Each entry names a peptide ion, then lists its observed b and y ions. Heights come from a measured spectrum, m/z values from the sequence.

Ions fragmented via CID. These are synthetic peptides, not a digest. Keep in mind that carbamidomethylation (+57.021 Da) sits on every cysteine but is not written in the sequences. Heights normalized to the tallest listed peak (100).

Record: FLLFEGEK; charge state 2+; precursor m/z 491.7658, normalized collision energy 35
261.160 = 37 = b2
333.177 = 2 = y3
361.690 = 2 = y6 2+
374.244 = 8 = b3
462.219 = 4 = y4
609.288 = 25 = y5
722.372 = 100 = y6
835.456 = 3 = y7
836.419 = 2 = b7

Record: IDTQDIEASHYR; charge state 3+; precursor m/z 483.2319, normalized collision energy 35
229.118 = 13 = b2
317.159 = 5 = y5 2+
330.166 = 2 = b3
338.182 = 2 = y2
381.680 = 8 = y6 2+
438.222 = 10 = y7 2+
475.241 = 4 = y3
495.736 = 10 = y8 2+
555.757 = 3 = b10 2+
559.765 = 8 = y9 2+
562.273 = 2 = y4
573.251 = 2 = b5
610.289 = 100 = y10 2+
633.310 = 3 = y5
667.802 = 54 = y11 2+
762.353 = 2 = y6

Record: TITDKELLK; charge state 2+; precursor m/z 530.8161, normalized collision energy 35
215.139 = 15 = b2
260.197 = 4 = y2
316.187 = 4 = b3
373.281 = 7 = y3
401.221 = 2 = b7 2+
423.750 = 61 = y7 2+
431.214 = 5 = b4
457.763 = 1 = b8 2+
480.292 = 10 = y8 2+
502.324 = 15 = y4
559.309 = 2 = b5
630.419 = 16 = y5
688.351 = 5 = b6
745.445 = 12 = y6
801.435 = 6 = b7
846.493 = 100 = y7
914.519 = 12 = b8

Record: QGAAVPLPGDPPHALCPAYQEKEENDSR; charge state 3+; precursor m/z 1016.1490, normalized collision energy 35
427.230 = 3 = b5
733.331 = 2 = y12 2+
813.347 = 2 = y13 2+
875.441 = 2 = b18 2+
906.468 = 8 = b10
973.937 = 5 = y16 2+
1070.990 = 100 = y18 2+
1205.540 = 19 = y21 2+
1262.082 = 2 = y22 2+
1360.143 = 5 = y24 2+
1393.148 = 2 = b26 2+

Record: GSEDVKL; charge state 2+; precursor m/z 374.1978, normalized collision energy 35
132.102 = 32 = y1
145.061 = 30 = b2
260.197 = 40 = y2
274.103 = 8 = b3
302.171 = 27 = y5 2+
308.650 = 21 = b6 2+
345.687 = 29 = y6 2+
359.265 = 37 = y3
389.130 = 12 = b4
474.292 = 62 = y4
488.199 = 62 = b5
603.335 = 100 = y5
616.294 = 46 = b6

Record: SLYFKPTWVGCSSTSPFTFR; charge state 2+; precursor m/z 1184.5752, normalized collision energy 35
364.187 = 15 = b3
423.235 = 2 = y3
511.255 = 10 = b4
570.303 = 2 = y4
595.269 = 1 = y10 2+
639.350 = 3 = b5
667.356 = 17 = y5
670.329 = 1 = b11 2+
713.845 = 2 = b12 2+
736.403 = 4 = b6
754.388 = 9 = y6
807.885 = 2 = b14 2+
837.451 = 5 = b7
851.401 = 1 = b15 2+
855.436 = 6 = y7
865.404 = 9 = y15 2+
899.927 = 1 = b16 2+
942.468 = 8 = y8
1002.985 = 4 = y17 2+
1023.530 = 9 = b8
1029.500 = 9 = y9
1097.519 = 2 = b19 2+
1122.598 = 20 = b9
1141.059 = 3 = y19 2+
1246.552 = 63 = y11
1339.650 = 3 = b11
1345.620 = 26 = y12
1426.682 = 1 = b12
1513.714 = 2 = b13
1531.700 = 8 = y13
1614.762 = 3 = b14
1632.748 = 4 = y14
1701.794 = 4 = b15
1729.800 = 100 = y15
1857.895 = 3 = y16

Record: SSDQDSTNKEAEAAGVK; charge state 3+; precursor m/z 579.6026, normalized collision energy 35
175.071 = 3 = b2
290.098 = 2 = b3
303.203 = 2 = y3
374.240 = 3 = y4
418.157 = 3 = b4
445.277 = 8 = y5
451.751 = 2 = y9 2+
508.772 = 4 = y10 2+
533.184 = 7 = b5
546.726 = 8 = b10 2+
559.296 = 6 = y11 2+
574.320 = 9 = y6
602.812 = 22 = y12 2+
620.216 = 1 = b6
645.357 = 17 = y7
646.766 = 6 = b12 2+
660.326 = 25 = y13 2+
682.284 = 2 = b13 2+
724.355 = 23 = y14 2+
774.399 = 10 = y8
781.868 = 100 = y15 2+
825.384 = 10 = y16 2+

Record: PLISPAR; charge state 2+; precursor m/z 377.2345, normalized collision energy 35
211.144 = 41 = b2
324.228 = 13 = b3
343.209 = 7 = y3
411.260 = 3 = b4
430.241 = 38 = y4
508.313 = 1 = b5
543.325 = 100 = y5
656.409 = 10 = y6

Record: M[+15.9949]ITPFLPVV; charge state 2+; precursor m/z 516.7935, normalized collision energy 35
217.155 = 3 = y2
261.127 = 7 = b2
314.207 = 76 = y3
362.174 = 11 = b3
427.292 = 6 = y4
606.296 = 5 = b5
671.413 = 16 = y6
719.380 = 100 = b6
772.460 = 8 = y7
816.432 = 3 = b7
885.544 = 1 = y8
915.501 = 14 = b8

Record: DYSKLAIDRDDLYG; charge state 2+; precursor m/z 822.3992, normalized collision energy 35
239.103 = 2 = y2
279.098 = 7 = b2
352.187 = 4 = y3
366.130 = 7 = b3
467.214 = 2 = y4
494.225 = 8 = b4
531.783 = 4 = b9 2+
575.791 = 3 = y10 2+
582.241 = 3 = y5
589.296 = 45 = b10 2+
607.309 = 28 = b5
639.838 = 19 = y11 2+
646.810 = 40 = b11 2+
678.346 = 27 = b6
683.354 = 31 = y12 2+
703.352 = 67 = b12 2+
738.342 = 57 = y6
764.886 = 69 = y13 2+
784.883 = 95 = b13 2+
791.430 = 30 = b7
853.369 = 47 = y7
906.457 = 38 = b8
966.453 = 44 = y8
1037.490 = 100 = y9
1062.558 = 10 = b9
1150.574 = 66 = y10
1177.585 = 15 = b10
1278.669 = 4 = y11
1292.612 = 23 = b11
1365.701 = 5 = y12
1405.696 = 9 = b12

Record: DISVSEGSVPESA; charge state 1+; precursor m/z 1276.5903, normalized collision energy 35
403.182 = 7 = y4
502.251 = 7 = y5
646.304 = 7 = y7
688.315 = 14 = b7
775.347 = 14 = y8
862.379 = 12 = y9
874.415 = 100 = b9
961.447 = 2 = y10
1048.479 = 5 = y11
1100.511 = 5 = b11
1187.543 = 12 = b12